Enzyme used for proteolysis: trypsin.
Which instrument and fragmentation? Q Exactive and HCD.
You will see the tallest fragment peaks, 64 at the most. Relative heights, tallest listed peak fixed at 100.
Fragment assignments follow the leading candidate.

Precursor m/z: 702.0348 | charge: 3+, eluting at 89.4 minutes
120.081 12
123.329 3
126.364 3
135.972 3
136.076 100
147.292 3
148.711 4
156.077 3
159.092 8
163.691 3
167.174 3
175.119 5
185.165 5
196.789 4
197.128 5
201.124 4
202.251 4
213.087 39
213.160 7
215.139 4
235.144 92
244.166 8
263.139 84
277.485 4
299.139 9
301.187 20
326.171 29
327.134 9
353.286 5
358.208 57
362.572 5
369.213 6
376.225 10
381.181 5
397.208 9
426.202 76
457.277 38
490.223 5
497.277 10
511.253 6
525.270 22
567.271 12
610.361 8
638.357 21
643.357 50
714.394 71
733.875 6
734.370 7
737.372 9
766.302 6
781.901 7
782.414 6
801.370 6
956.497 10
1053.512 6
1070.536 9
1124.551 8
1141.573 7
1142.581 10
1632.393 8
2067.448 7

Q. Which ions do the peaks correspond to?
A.
244.166 y(2) +PK
301.187 y(3) +G
358.208 y(4) +G
457.277 y(5) +V
643.357 y(6) +W
714.394 y(7) +A
956.497 y(9) +NQ
1070.536 y(10) +N
1141.573 y(11) +A
733.875 y(14)²⁺ +PDL
263.139 b(2) +VY
426.202 b(3) +Y
525.270 b(4) +V
638.357 b(5) +L
1053.512 y(10)-NH3
1124.551 y(11)-NH3
781.901 y(15)-NH3²⁺
235.144 a(2)
497.277 a(4)
610.361 a(5)
185.165 int VL-CO
213.087 int PD
213.160 int VL
299.139 int YY-CO
326.171 int LPD
327.134 int YY
376.225 int YVL
397.208 int PDLA
511.253 int PDLAN
136.076 Y immonium
159.092 W immonium
734.370 y(14)²⁺ isotope

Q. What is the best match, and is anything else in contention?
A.
#1 VYYVLPDLANNQAWVGGPK - 99%

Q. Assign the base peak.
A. m/z 136.076: Y immonium, the immonium ion of tyrosine.

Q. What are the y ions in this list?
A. y2, y3, y4, y5, y6, y7, y9, y10, y11 and y14.

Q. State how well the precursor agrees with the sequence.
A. Taking 702.0336 as the calculated m/z, the error equals +1.7 ppm.

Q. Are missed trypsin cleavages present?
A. Zero.